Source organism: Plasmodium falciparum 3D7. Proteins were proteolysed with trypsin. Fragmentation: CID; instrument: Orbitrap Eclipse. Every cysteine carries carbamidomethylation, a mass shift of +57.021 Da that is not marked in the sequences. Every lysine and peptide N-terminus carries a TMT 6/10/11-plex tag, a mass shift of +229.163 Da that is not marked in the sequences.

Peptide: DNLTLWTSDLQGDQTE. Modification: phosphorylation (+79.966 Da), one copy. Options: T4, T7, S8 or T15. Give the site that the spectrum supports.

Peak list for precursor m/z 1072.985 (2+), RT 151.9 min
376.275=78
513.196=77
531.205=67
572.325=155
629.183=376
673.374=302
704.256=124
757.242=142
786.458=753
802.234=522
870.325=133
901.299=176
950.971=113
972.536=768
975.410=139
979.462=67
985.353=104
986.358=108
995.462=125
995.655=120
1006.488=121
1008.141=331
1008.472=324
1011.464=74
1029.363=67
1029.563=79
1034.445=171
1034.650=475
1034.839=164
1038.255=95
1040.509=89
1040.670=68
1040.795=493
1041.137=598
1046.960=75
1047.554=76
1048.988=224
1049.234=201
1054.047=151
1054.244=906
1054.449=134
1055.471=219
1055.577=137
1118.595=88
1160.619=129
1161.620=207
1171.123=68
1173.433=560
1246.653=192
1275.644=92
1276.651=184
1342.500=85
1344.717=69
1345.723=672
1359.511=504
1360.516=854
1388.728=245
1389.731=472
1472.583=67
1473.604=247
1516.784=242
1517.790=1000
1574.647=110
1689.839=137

ion(s): y5 at 629.183, b10 at 1388.728 and b11 at 1516.784 | fits: T15 | does not fit: S8. Modification at T15 explains y5 at 629.183, b10 at 1388.728 and b11 at 1516.784; modification at T7 does not. Looking at b5 at 786.458, b6 at 972.536 and y10 at 1173.433, the match is with T15, not with T4. Assigned site T15: DNLTLWTSDLQGDQT[Phospho]E.

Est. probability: 0.99
Ions assigned:
531.205	y5-H3PO4
572.325	b3
629.183	y5
673.374	b4
757.242	y6
786.458	b5
870.325	y7
972.536	b6
985.353	y8
986.358	y8+i
1055.577	b7-H2O
1160.619	b8
1173.433	y10
1275.644	b9
1359.511	y11
1388.728	b10
1516.784	b11